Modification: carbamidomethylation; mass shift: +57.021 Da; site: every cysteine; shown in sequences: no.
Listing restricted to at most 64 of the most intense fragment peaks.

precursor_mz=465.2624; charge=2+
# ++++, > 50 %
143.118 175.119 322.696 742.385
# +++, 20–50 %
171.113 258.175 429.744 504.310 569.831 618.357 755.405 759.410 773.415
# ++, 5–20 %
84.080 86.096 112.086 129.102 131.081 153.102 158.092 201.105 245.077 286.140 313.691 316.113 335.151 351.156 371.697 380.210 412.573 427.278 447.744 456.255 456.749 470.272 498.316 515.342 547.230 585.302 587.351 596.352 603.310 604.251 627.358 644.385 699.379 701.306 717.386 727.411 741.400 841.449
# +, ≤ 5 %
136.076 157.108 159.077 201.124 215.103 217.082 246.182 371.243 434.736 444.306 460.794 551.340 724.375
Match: AVDEALRR (near certain)
Chemical formula: C38H68N14O13; Calculated mass: 928.5090 Da; Bond coverage: 6 of 7; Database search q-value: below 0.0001; From protein: Uncharacterized protein (TGME49_219710, S8FZD4); Taxon: Toxoplasma gondii; Observed mass: 928.510 Da
Annotation:
mz,ion
322.696,y5(2+)
143.118,a2
742.385,y6-NH3
175.119,y1
258.175,y4(2+)
429.744,y7(2+)
171.113,b2
755.405,b7
759.410,y6
380.210,y6(2+)
627.358,y5-NH3
498.316,y4-NH3
112.086,Imm-R-NH3
313.691,y5-H2O(2+)
286.140,b3
86.096,Imm-L/I
727.411,a7
456.255,prec-H2O(2+)
153.102,b2-H2O
515.342,y4
644.385,y5
841.449,y7-NH3
371.697,y6-NH3(2+)
470.272,int(EALR)
158.092,y1-NH3
427.278,y3-NH3
245.077,int(DE)
316.113,int(DEA)
456.749,prec-NH3(2+)
741.400,y6-H2O
444.306,y3
215.103,int(VD)
217.082,int(DE-CO)
157.108,y1-H2O

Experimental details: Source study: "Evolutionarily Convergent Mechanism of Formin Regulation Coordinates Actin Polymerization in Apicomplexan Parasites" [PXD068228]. This one is from Toxoplasma gondii ME49. Conditions of this sample: strain: ME49; extract: in-gel tryptic digest. The peptides result from digestion with trypsin. The measurements were made on Orbitrap Eclipse.